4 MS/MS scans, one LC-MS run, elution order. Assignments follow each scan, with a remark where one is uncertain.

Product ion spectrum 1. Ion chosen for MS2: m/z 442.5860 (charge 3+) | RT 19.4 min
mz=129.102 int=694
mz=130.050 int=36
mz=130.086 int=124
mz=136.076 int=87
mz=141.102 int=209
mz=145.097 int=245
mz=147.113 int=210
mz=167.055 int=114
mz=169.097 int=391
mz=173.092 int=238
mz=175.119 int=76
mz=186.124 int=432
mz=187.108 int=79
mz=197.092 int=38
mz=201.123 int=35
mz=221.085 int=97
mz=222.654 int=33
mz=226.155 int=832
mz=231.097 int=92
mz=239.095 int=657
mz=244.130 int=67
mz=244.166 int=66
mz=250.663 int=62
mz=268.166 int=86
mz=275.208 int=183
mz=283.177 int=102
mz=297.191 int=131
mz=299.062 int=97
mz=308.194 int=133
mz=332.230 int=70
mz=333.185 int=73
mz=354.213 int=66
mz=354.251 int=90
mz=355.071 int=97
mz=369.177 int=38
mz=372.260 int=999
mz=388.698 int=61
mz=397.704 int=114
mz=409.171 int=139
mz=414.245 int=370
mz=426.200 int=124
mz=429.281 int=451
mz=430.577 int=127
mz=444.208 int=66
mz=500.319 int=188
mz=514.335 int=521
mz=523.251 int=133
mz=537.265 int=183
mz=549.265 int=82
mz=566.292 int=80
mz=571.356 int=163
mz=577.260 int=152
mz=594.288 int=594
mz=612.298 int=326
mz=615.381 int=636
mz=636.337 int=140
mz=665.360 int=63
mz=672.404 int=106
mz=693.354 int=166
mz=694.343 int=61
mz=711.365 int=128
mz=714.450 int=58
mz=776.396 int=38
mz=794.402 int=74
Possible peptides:
* EEK(cam)PAVTAAPKK - 0.40
* EE(cam)KPAVTAAPKK - 0.15
* E(cam)EKPAVTAAPKK - 0.10
* (cam)-EEKPAVTAAPKK - 0.05
* other - 0.30
Positional isomers that this scan does not fully resolve.
Fragment annotation under the best match:
mz=129.102 int=694 "y1-H2O"
mz=130.050 int=36 "unknown"
mz=130.086 int=124 "y1-NH3"
mz=136.076 int=87 "unknown"
mz=141.102 int=209 "unknown"
mz=145.097 int=245 "unknown"
mz=147.113 int=210 "y1"
mz=167.055 int=114 "unknown"
mz=169.097 int=391 "unknown"
mz=173.092 int=238 "unknown"
mz=175.119 int=76 "unknown"
mz=186.124 int=432 "unknown"
mz=187.108 int=79 "unknown"
mz=197.092 int=38 "unknown"
mz=201.123 int=35 "unknown"
mz=221.085 int=97 "unknown"
mz=222.654 int=33 "unknown"
mz=226.155 int=832 "unknown"
mz=231.097 int=92 "a2"
mz=239.095 int=657 "unknown"
mz=244.130 int=67 "int. TAA"
mz=244.166 int=66 "unknown"
mz=250.663 int=62 "unknown"
mz=268.166 int=86 "int. PAV"
mz=275.208 int=183 "y2"
mz=283.177 int=102 "unknown"
mz=297.191 int=131 "int. APK"
mz=299.062 int=97 "unknown"
mz=308.194 int=133 "y6(2+)"
mz=332.230 int=70 "unknown"
mz=333.185 int=73 "unknown"
mz=354.213 int=66 "int. K(cam)PA"
mz=354.251 int=90 "y3-H2O"
mz=355.071 int=97 "unknown"
mz=369.177 int=38 "unknown"
mz=372.260 int=999 "y3"
mz=388.698 int=61 "unknown"
mz=397.704 int=114 "b7-H2O(2+)"
mz=409.171 int=139 "unknown"
mz=414.245 int=370 "unknown"
mz=426.200 int=124 "b3-H2O"
mz=429.281 int=451 "unknown"
mz=430.577 int=127 "unknown"
mz=444.208 int=66 "b3"
mz=500.319 int=188 "unknown"
mz=514.335 int=521 "y5"
mz=523.251 int=133 "b4-H2O"
mz=537.265 int=183 "unknown"
mz=549.265 int=82 "unknown"
mz=566.292 int=80 "unknown"
mz=571.356 int=163 "unknown"
mz=577.260 int=152 "unknown"
mz=594.288 int=594 "b5-H2O"
mz=612.298 int=326 "b5"
mz=615.381 int=636 "y6"
mz=636.337 int=140 "unknown"
mz=665.360 int=63 "unknown"
mz=672.404 int=106 "unknown"
mz=693.354 int=166 "b6-H2O"
mz=694.343 int=61 "b6-NH3"
mz=711.365 int=128 "b6"
mz=714.450 int=58 "y7"
mz=776.396 int=38 "unknown"
mz=794.402 int=74 "b7-H2O"

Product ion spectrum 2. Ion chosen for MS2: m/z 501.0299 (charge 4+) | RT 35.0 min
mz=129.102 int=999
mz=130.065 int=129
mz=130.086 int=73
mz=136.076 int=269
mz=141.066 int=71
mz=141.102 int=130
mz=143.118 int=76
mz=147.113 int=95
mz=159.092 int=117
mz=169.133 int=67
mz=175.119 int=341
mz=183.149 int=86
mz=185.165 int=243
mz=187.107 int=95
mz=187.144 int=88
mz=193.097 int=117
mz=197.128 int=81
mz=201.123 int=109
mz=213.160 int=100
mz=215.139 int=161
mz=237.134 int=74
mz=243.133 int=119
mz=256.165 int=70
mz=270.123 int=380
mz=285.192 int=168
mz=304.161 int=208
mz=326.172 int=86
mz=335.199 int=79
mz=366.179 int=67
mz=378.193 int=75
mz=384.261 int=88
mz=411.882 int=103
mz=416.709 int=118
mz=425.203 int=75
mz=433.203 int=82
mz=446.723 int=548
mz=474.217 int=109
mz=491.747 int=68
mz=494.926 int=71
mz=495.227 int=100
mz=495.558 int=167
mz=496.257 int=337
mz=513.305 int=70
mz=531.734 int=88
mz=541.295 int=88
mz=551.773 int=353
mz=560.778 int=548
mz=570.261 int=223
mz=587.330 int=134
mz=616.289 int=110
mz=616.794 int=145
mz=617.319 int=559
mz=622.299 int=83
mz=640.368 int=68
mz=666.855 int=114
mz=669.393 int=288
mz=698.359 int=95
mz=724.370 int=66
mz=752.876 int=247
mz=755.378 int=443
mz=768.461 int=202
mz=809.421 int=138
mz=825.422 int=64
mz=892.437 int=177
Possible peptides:
* VK(cam)VLGDVIEVHGKHEER - 0.50
* (cam)-VKVLGDVIEVHGKHEER - 0.20
* other - 0.30
Positional isomers that this scan does not fully resolve.
Fragment annotation under the best match:
mz=129.102 int=999 "unknown"
mz=130.065 int=129 "unknown"
mz=130.086 int=73 "unknown"
mz=136.076 int=269 "unknown"
mz=141.066 int=71 "unknown"
mz=141.102 int=130 "unknown"
mz=143.118 int=76 "unknown"
mz=147.113 int=95 "unknown"
mz=159.092 int=117 "unknown"
mz=169.133 int=67 "unknown"
mz=175.119 int=341 "y1"
mz=183.149 int=86 "unknown"
mz=185.165 int=243 "int. VL-CO"
mz=187.107 int=95 "unknown"
mz=187.144 int=88 "unknown"
mz=193.097 int=117 "unknown"
mz=197.128 int=81 "unknown"
mz=201.123 int=109 "unknown"
mz=213.160 int=100 "int. VL"
mz=215.139 int=161 "int. IE-CO"
mz=237.134 int=74 "int. VH"
mz=243.133 int=119 "int. IE"
mz=256.165 int=70 "unknown"
mz=270.123 int=380 "unknown"
mz=285.192 int=168 "b2"
mz=304.161 int=208 "y2"
mz=326.172 int=86 "unknown"
mz=335.199 int=79 "b6(2+)"
mz=366.179 int=67 "int. EVH"
mz=378.193 int=75 "y6(2+)"
mz=384.261 int=88 "b3"
mz=411.882 int=103 "y10(3+)"
mz=416.709 int=118 "unknown"
mz=425.203 int=75 "unknown"
mz=433.203 int=82 "y3"
mz=446.723 int=548 "y7(2+)"
mz=474.217 int=109 "unknown"
mz=491.747 int=68 "unknown"
mz=494.926 int=71 "unknown"
mz=495.227 int=100 "unknown"
mz=495.558 int=167 "unknown"
mz=496.257 int=337 "y8(2+)"
mz=513.305 int=70 "unknown"
mz=531.734 int=88 "unknown"
mz=541.295 int=88 "unknown"
mz=551.773 int=353 "y9-H2O(2+)"
mz=560.778 int=548 "y9(2+)"
mz=570.261 int=223 "y4"
mz=587.330 int=134 "unknown"
mz=616.289 int=110 "unknown"
mz=616.794 int=145 "unknown"
mz=617.319 int=559 "y10(2+)"
mz=622.299 int=83 "unknown"
mz=640.368 int=68 "unknown"
mz=666.855 int=114 "y11(2+)"
mz=669.393 int=288 "b6"
mz=698.359 int=95 "y5"
mz=724.370 int=66 "y12(2+)"
mz=752.876 int=247 "y13(2+)"
mz=755.378 int=443 "y6"
mz=768.461 int=202 "b7"
mz=809.421 int=138 "y14(2+)"
mz=825.422 int=64 "unknown"
mz=892.437 int=177 "y7"

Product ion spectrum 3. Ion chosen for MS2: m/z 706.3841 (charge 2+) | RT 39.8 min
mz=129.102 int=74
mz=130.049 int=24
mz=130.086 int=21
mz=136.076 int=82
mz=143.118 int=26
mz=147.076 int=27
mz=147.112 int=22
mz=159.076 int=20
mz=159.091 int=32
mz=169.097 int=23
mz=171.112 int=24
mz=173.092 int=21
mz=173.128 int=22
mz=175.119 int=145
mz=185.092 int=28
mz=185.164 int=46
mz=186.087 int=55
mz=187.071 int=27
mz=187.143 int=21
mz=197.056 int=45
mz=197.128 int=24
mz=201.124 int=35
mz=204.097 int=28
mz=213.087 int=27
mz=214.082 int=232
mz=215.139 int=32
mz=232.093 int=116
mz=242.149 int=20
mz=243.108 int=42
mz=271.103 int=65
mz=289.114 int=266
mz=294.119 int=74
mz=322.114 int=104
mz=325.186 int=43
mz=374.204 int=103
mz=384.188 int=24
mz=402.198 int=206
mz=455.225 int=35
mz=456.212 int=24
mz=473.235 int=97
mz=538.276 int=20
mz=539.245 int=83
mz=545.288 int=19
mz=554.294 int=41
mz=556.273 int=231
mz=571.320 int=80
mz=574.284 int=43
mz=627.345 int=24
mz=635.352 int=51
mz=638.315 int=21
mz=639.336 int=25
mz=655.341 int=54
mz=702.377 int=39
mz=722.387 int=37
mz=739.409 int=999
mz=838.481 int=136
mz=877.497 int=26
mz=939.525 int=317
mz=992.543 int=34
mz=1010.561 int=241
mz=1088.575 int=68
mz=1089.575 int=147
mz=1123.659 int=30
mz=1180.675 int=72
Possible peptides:
* (cam)-SSGLATVPAPGLER - 0.70
* other - 0.30
Fragment annotation:
mz=129.102 int=74 "unknown"
mz=130.049 int=24 "unknown"
mz=130.086 int=21 "unknown"
mz=136.076 int=82 "unknown"
mz=143.118 int=26 "int. GL-CO"
mz=147.076 int=27 "unknown"
mz=147.112 int=22 "unknown"
mz=159.076 int=20 "unknown"
mz=159.091 int=32 "unknown"
mz=169.097 int=23 "int. PA"
mz=171.112 int=24 "int. GL"
mz=173.092 int=21 "int. AT"
mz=173.128 int=22 "int. TV-CO"
mz=175.119 int=145 "y1"
mz=185.092 int=28 "unknown"
mz=185.164 int=46 "unknown"
mz=186.087 int=55 "unknown"
mz=187.071 int=27 "unknown"
mz=187.143 int=21 "unknown"
mz=197.056 int=45 "unknown"
mz=197.128 int=24 "int. VP"
mz=201.124 int=35 "int. TV"
mz=204.097 int=28 "a2"
mz=213.087 int=27 "unknown"
mz=214.082 int=232 "b2-H2O"
mz=215.139 int=32 "unknown"
mz=232.093 int=116 "b2"
mz=242.149 int=20 "int. GLA"
mz=243.108 int=42 "unknown"
mz=271.103 int=65 "b3-H2O"
mz=289.114 int=266 "b3"
mz=294.119 int=74 "unknown"
mz=322.114 int=104 "unknown"
mz=325.186 int=43 "unknown"
mz=374.204 int=103 "a4"
mz=384.188 int=24 "b4-H2O"
mz=402.198 int=206 "b4"
mz=455.225 int=35 "b5-H2O"
mz=456.212 int=24 "unknown"
mz=473.235 int=97 "b5"
mz=538.276 int=20 "unknown"
mz=539.245 int=83 "unknown"
mz=545.288 int=19 "unknown"
mz=554.294 int=41 "y5-NH3"
mz=556.273 int=231 "b6-H2O"
mz=571.320 int=80 "y5"
mz=574.284 int=43 "b6"
mz=627.345 int=24 "unknown"
mz=635.352 int=51 "unknown"
mz=638.315 int=21 "unknown"
mz=639.336 int=25 "unknown"
mz=655.341 int=54 "b7-H2O"
mz=702.377 int=39 "unknown"
mz=722.387 int=37 "y7-NH3"
mz=739.409 int=999 "y7"
mz=838.481 int=136 "y8"
mz=877.497 int=26 "unknown"
mz=939.525 int=317 "y9"
mz=992.543 int=34 "y10-H2O"
mz=1010.561 int=241 "y10"
mz=1088.575 int=68 "unknown"
mz=1089.575 int=147 "unknown"
mz=1123.659 int=30 "unknown"
mz=1180.675 int=72 "y12"

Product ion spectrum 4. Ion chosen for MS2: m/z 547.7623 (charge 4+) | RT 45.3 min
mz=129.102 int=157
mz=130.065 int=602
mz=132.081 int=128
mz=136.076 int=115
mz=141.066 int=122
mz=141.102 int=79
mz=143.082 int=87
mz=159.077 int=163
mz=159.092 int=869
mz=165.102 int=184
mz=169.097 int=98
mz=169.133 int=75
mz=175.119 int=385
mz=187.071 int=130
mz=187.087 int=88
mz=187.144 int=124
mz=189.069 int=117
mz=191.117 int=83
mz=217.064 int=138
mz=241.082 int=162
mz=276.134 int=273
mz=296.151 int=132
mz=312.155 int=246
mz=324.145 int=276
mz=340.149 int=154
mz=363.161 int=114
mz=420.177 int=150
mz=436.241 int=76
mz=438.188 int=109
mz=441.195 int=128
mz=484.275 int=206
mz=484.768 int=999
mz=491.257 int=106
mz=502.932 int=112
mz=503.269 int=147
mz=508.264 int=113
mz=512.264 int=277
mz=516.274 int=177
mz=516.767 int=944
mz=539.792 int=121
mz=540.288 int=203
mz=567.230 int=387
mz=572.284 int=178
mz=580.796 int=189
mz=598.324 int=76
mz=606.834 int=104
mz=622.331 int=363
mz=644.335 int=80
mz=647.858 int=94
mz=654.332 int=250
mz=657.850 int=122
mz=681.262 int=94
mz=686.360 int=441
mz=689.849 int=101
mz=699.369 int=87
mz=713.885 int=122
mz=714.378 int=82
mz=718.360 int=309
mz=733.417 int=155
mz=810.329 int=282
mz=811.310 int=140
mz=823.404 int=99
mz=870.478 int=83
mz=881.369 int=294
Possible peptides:
* HWNEWGAFQPQM(ox)Q(deam)SLRR - 0.40
* HWNEWGAFQPQ(deam)M(ox)QSLRR - 0.40
* HWNEWGAFQ(deam)PQM(ox)QSLRR - 0.10
Positional isomers that this scan does not fully resolve.
Fragment annotation under the best match:
mz=129.102 int=157 "unknown"
mz=130.065 int=602 "unknown"
mz=132.081 int=128 "unknown"
mz=136.076 int=115 "unknown"
mz=141.066 int=122 "unknown"
mz=141.102 int=79 "unknown"
mz=143.082 int=87 "unknown"
mz=159.077 int=163 "unknown"
mz=159.092 int=869 "imm. W"
mz=165.102 int=184 "unknown"
mz=169.097 int=98 "unknown"
mz=169.133 int=75 "unknown"
mz=175.119 int=385 "y1"
mz=187.071 int=130 "unknown"
mz=187.087 int=88 "unknown"
mz=187.144 int=124 "unknown"
mz=189.069 int=117 "unknown"
mz=191.117 int=83 "unknown"
mz=217.064 int=138 "unknown"
mz=241.082 int=162 "unknown"
mz=276.134 int=273 "int. GAF"
mz=296.151 int=132 "a2"
mz=312.155 int=246 "unknown"
mz=324.145 int=276 "b2"
mz=340.149 int=154 "unknown"
mz=363.161 int=114 "unknown"
mz=420.177 int=150 "b3-H2O"
mz=436.241 int=76 "unknown"
mz=438.188 int=109 "b3"
mz=441.195 int=128 "unknown"
mz=484.275 int=206 "unknown"
mz=484.768 int=999 "y8-CH4SO(2+)"
mz=491.257 int=106 "unknown"
mz=502.932 int=112 "unknown"
mz=503.269 int=147 "unknown"
mz=508.264 int=113 "unknown"
mz=512.264 int=277 "unknown"
mz=516.274 int=177 "unknown"
mz=516.767 int=944 "y8(2+)"
mz=539.792 int=121 "unknown"
mz=540.288 int=203 "unknown"
mz=567.230 int=387 "b4"
mz=572.284 int=178 "y9-NH3(2+)"
mz=580.796 int=189 "y9(2+)"
mz=598.324 int=76 "unknown"
mz=606.834 int=104 "unknown"
mz=622.331 int=363 "y10-CH4SO(2+)"
mz=644.335 int=80 "unknown"
mz=647.858 int=94 "unknown"
mz=654.332 int=250 "y10(2+)"
mz=657.850 int=122 "y11-CH4SO(2+)"
mz=681.262 int=94 "unknown"
mz=686.360 int=441 "y12-CH4SO(2+)"
mz=689.849 int=101 "y11(2+)"
mz=699.369 int=87 "unknown"
mz=713.885 int=122 "unknown"
mz=714.378 int=82 "unknown"
mz=718.360 int=309 "y12(2+)"
mz=733.417 int=155 "unknown"
mz=810.329 int=282 "b6"
mz=811.310 int=140 "unknown"
mz=823.404 int=99 "unknown"
mz=870.478 int=83 "unknown"
mz=881.369 int=294 "b7"

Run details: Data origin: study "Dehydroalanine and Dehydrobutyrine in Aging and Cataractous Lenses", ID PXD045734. The specimen is from Homo sapiens. Recorded for this sample: material: lens fiber cells; extract: urea-insoluble fraction; lens region: cortex. Proteolysis was carried out with trypsin. The mass spectrometer used was Q Exactive, with HCD as the fragmentation method.